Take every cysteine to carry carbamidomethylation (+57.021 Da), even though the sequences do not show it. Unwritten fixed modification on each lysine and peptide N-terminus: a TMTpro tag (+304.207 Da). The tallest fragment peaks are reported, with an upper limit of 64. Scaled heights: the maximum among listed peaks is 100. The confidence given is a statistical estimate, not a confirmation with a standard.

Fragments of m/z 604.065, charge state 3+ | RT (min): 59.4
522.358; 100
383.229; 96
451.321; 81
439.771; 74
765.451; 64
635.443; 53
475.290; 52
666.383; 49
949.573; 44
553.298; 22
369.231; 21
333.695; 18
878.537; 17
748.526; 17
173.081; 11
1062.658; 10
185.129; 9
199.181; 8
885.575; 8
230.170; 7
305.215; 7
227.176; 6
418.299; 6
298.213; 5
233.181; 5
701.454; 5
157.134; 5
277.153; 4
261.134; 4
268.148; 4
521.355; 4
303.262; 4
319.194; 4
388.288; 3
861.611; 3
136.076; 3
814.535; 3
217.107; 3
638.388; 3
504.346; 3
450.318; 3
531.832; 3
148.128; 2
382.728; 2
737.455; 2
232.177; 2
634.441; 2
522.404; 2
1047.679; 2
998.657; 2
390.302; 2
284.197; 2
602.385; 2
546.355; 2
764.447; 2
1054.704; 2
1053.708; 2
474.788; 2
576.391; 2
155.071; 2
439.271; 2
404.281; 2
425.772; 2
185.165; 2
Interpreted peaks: 451.321 y1+, 522.358 y2+, 635.443 y3+, 748.526 y4+, 861.611 y5+, 553.298 b2+, 666.383 b3+, 765.451 b4+, 878.537 b5+, 949.573 b6+, 1062.658 b7+, 504.346 y2-H2O+, 602.385 b3-CH4SO+, 701.454 b4-CH4SO+, 814.535 b5-CH4SO+, 885.575 b6-CH4SO+, 998.657 b7-CH4SO+, 638.388 a3+, 737.455 a4+, 157.134 internal LA-CO, 185.129 internal LA, 199.181 internal LL-CO, 227.176 internal LL, 284.197 internal VLA, 298.213 internal LAL, 305.215 intact tag
Candidates:
* TM(+15.99)LVLALLLAK (prob. 0.99)
Mods: oxidation on M2; Explained intensity: 59%; Backbone bonds with an ion: 9 of 10; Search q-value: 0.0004; Protein's organism: Homo sapiens; Precursor neutral mass: 1809.173 Da

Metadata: Taxonomy: Homo sapiens. Recorded for this sample: material: cells; health: childhood B cell precursor acute lymphoblastic leukemia; extract: soluble protein after heat treatment; fraction: 56. The digestion used trypsin. MS/MS on Q Exactive HF, fragmentation by HCD.